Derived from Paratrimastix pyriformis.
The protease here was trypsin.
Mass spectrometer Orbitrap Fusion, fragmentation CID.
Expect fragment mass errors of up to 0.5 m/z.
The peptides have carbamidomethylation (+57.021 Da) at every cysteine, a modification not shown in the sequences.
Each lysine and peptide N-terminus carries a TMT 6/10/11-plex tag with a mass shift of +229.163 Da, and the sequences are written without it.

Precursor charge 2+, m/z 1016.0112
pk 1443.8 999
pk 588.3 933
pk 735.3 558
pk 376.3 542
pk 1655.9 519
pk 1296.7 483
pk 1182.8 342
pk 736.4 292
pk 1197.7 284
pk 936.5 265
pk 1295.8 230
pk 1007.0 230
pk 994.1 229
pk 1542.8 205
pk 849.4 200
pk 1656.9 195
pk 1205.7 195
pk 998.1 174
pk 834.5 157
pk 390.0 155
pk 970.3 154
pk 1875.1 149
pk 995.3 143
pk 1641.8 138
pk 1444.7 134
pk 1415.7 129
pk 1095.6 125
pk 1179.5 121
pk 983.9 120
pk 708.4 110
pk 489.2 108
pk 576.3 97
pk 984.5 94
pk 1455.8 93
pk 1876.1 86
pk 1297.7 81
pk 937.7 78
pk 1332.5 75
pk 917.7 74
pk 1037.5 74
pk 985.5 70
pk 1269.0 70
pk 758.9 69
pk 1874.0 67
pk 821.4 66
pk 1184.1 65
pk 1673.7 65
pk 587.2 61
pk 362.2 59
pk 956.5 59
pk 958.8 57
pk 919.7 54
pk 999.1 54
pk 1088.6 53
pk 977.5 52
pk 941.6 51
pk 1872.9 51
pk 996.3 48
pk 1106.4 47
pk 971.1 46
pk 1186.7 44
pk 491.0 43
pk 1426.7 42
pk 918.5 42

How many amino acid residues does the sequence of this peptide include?
The peptide has 13 residues.

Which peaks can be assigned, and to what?
- 376.3: y1
- 588.3: y3
- 735.3: y4
- 834.5: y5
- 1095.6: y7
- 1182.8: y8
- 1295.8: y9
- 1455.8: y10
- 1542.8: y11
- 1641.8: y12
- 390.0: b1
- 489.2: b2
- 576.3: b3
- 849.4: b5
- 936.5: b6
- 1037.5: b7
- 1197.7: b8
- 1296.7: b9
- 1443.8: b10
- 1655.9: b12
- 977.5: y6-NH3
- 1179.5: b8-H2O
- 1426.7: b10-NH3
- 362.2: a1
- 708.4: a4
- 1415.7: a10
- 1007.0: precursor-H2O++
- 1297.7: b9 isotope
- 1444.7: b10 isotope
- 1656.9: b12 isotope

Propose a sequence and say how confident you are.
- CVSCLSTCVFPDK (99%)

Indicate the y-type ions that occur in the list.
y1, y3, y4, y5, y7, y8, y9, y10, y11 and y12.

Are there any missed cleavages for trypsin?
No missed cleavages.

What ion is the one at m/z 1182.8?
m/z 1182.8: y8, the last 8 residues (STCVFPDK), charge 1+.